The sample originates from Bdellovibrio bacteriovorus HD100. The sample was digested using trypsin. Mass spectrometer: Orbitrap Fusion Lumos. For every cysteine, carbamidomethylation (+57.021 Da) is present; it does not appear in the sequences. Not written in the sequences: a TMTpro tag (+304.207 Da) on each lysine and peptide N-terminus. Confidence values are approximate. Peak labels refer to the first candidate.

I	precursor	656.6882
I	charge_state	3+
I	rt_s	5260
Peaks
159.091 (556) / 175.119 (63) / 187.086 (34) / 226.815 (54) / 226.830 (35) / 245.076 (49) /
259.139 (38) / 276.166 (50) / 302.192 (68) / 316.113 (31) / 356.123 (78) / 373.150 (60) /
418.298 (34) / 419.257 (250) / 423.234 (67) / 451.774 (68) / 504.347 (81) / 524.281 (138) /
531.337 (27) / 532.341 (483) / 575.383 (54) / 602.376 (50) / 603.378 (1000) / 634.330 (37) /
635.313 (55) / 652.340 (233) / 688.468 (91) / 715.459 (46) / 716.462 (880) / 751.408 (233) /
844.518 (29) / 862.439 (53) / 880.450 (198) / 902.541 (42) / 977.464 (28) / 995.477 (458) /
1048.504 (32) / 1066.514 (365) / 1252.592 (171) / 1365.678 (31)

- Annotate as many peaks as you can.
  159.091	W immonium
175.119	y1
245.076	internal-DE
259.139	y2-NH3
276.166	y2
316.113	internal-ADE
373.150	internal-WAD
419.257	b1
423.234	y3
504.347	a2
524.281	y4
532.341	b2
575.383	a3
603.378	b3
634.330	y5-H2O
635.313	y5-NH3
652.340	y5
688.468	a4
716.462	b4
751.408	y6
862.439	y7-H2O
880.450	y7
902.541	b5
977.464	y8-H2O
995.477	y8
1048.504	y9-H2O
1066.514	y9
1252.592	y10
1365.678	y11

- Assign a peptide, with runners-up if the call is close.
  NIAIWADEVQTFTR
Reliability: almost certain

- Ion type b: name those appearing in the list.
  b1, b2, b3, b4 and b5.